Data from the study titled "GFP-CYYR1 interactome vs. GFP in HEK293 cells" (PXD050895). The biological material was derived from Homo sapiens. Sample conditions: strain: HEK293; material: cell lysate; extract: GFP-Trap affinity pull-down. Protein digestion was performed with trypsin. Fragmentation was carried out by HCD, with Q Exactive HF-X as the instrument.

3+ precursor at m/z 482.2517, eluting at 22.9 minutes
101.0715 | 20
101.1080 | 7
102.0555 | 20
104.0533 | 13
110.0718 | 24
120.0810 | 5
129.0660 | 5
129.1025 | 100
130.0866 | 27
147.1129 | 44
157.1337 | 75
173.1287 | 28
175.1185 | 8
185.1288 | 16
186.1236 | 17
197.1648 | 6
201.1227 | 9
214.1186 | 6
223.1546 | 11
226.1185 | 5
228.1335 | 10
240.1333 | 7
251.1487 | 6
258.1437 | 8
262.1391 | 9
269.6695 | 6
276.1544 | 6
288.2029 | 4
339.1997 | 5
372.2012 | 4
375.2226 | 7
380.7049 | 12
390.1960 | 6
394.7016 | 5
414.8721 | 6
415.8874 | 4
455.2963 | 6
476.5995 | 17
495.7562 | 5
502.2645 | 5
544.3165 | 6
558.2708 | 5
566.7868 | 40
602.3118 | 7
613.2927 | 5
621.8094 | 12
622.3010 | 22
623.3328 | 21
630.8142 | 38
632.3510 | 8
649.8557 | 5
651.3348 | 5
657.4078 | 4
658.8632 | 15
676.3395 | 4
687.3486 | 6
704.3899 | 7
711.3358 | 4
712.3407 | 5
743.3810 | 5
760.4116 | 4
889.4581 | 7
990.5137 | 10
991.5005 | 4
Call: ALQTERNELNEK, near certain
PTMs: none
Calculated monoisotopic mass: 1443.7318 Da
Bonds covered: 6 of 11
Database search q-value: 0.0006
Source protein: Gamma-taxilin (TXLNG, Q9NUQ3)
Measured neutral mass: 1443.733 Da
Order taken from the database: T4-L9
Marked peaks: 101.0715 [Imm-Q], 101.1080 [Imm-K], 102.0555 [Imm-E], 129.1025 [y1-18], 130.0866 [y1-17], 147.1129 [y1], 157.1337 [a2], 185.1288 [b2], 258.1437 [y2-18], 276.1544 [y2], 390.1960 [y3], 558.2708 [y9-17^2+], 566.7868 [y9^2+], 621.8094 [y10-18^2+], 622.3010 [y10-17^2+], 630.8142 [y10^2+], 687.3486 [y11^2+]
Probable co-eluting peptide: KLNVTEQEKIDK, 3+, precursor 482.27. Ions: 262.1391 [y2], 375.2226 [y3], 455.2963 [b4], 889.4581 [y7], 990.5137 [y8]